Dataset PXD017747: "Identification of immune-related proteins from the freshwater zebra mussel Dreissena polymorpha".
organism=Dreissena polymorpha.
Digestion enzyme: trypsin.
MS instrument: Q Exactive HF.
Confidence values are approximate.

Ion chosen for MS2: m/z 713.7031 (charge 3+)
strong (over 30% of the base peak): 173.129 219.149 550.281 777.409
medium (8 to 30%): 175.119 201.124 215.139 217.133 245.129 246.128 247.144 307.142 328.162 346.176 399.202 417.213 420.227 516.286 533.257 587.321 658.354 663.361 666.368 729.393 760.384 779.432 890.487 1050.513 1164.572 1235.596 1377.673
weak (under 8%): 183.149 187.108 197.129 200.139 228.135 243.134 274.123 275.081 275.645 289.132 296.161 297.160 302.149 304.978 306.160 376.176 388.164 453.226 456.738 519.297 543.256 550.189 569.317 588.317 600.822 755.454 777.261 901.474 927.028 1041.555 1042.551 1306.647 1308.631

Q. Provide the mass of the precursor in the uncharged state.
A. With 1.00728 as the proton mass, (m/z − 1.00728) × 3 = 2138.087 Da.

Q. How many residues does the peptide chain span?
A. It contains 19 residues.

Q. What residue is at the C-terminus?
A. R (arginine).

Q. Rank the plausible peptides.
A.
* FVPFTAVAAANC[Carbamidomethyl]INIPFMR (confident)

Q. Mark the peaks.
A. y1 = 175.119 | y2 = 306.160 | y3 = 453.226 | y4 = 550.281 | y4 2+ = 275.645 | y6 = 777.409 | y7 = 890.487 | y8 = 1050.513 | y9 = 1164.572 | y10 = 1235.596 | y11 = 1306.647 | y12 = 1377.673 | b2 = 247.144 | b6 = 663.361 | y2-NH3 = 289.132 | y4-NH3 = 533.257 | y6-NH3 = 760.384 | a2 = 219.149 | internal VP = 197.129 | internal IN-CO = 200.139 | internal PF-CO = 217.133 | internal IN = 228.135 | internal PF = 245.129 | internal C[Carbamidomethyl]I-CO = 246.128 | internal C[Carbamidomethyl]I = 274.123 | internal NC[Carbamidomethyl] = 275.081 | internal AAAN = 328.162 | internal PFT = 346.176 | internal NC[Carbamidomethyl]I = 388.164 | internal PFTA = 417.213 | internal PFTAV = 516.286 | internal PFTAVA = 587.321

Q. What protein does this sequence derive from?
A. Sideroflexin-1 (DPMN_168174, A0A9D4IVP2), residues 8 to 26.

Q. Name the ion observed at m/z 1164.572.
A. Peak m/z 1164.572 -> y9: the last 9 residues (NCINIPFMR), charge 1+.

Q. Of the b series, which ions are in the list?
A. b2 and b6.